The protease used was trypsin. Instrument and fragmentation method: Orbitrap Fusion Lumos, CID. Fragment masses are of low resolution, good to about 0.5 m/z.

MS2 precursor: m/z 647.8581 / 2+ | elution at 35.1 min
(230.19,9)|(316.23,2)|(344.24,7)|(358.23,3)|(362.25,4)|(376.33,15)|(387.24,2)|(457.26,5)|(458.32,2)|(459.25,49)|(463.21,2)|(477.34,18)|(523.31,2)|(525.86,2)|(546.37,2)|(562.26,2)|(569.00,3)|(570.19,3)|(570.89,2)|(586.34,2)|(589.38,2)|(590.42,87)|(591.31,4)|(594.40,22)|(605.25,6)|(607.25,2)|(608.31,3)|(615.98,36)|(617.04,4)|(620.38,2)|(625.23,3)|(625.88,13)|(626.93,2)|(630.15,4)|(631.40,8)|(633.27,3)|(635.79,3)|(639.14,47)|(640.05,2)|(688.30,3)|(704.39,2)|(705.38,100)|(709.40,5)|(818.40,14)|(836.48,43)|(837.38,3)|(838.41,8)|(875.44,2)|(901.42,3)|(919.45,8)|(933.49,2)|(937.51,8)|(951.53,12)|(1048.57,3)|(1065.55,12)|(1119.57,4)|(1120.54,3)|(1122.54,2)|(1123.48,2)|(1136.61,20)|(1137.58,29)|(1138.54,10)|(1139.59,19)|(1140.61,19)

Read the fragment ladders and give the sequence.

Neutral mass 1293.702 Da (precursor m/z 647.8581, 2+).

y series, read from the C-terminus, starting from water plus a proton (19.018):
y1 376.33: +357.31 = K(+229.16)
y2 477.34: +101.01 = T
y3 590.42: +113.08 = L/I
y4 705.38: +114.96 = D
y5 836.48: +131.10 = M
y6 951.53: +115.05 = D
Gap from the last y ion to MH+: 343.18 = N with the terminal +229.16

b ions in order from the N-terminus, measured from a proton (1.007):
b1 344.24: +343.23 = N with the terminal +229.16
b2 459.25: +115.01 = D
b? 818.40: +359.15 = a stretch of undetermined residues
b? 919.45: +101.05 = T
Between the last b ion and the whole peptide (MH+ - H2O): 357.25 = K(+229.16)

Record: peptide [TMT6plex]-NDMDITK[TMT6plex], matched; mass 1293.700 Da, calculated. These steps cannot tell L from I.

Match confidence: 99%
Marked peaks: 316.23 -> a1, 344.24 -> b1, 358.23 -> y1-H2O, 376.33 -> y1, 459.25 -> b2, 477.34 -> y2, 562.26 -> a3, 590.42 -> y3, 591.31 -> y3+i, 639.14 -> parent-H2O(2+), 688.30 -> b4-NH3, 705.38 -> y4, 818.40 -> b5, 836.48 -> y5, 837.38 -> y5+i, 901.42 -> b6-H2O, 919.45 -> b6, 933.49 -> y6-H2O, 951.53 -> y6